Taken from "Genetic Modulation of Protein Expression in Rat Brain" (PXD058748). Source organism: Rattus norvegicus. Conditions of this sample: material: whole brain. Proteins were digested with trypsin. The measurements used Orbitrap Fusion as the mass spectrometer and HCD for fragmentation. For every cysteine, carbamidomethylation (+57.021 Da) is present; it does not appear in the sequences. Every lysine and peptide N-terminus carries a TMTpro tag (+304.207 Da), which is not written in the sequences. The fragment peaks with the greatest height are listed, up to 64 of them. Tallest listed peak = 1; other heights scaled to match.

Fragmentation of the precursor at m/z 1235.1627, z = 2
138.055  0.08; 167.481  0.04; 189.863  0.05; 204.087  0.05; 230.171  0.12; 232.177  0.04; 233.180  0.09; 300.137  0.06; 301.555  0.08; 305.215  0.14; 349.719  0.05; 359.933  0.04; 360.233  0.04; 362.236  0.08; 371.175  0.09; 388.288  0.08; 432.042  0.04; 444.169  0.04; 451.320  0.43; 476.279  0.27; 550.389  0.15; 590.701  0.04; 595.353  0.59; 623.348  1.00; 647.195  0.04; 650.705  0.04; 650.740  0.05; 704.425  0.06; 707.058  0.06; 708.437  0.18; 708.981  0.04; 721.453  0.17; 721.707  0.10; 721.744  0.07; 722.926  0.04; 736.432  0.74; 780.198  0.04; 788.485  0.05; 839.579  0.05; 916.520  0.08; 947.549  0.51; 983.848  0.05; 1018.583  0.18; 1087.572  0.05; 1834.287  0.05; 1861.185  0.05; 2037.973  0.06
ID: GGGFLPM(+15.99)TPMAAAPEGNVK - more likely than not; else GGGFLPMTPM(+15.99)AAAPEGNVK - less likely
Protein's organism: Rattus norvegicus
Observed mass: 2468.311 Da
Ions assigned, assuming the first: 623.348 b4, 736.432 b5, 595.353 a4, 947.549 y6, 451.320 y1, 476.279 b3, 708.437 a5, 1018.583 y7, 721.453 y4, 550.389 y2, 305.215 intact tag, 371.175 internal-PMAA, 916.520 b7-64, 362.236 b1, 300.137 internal-PMA, 704.425 y4-17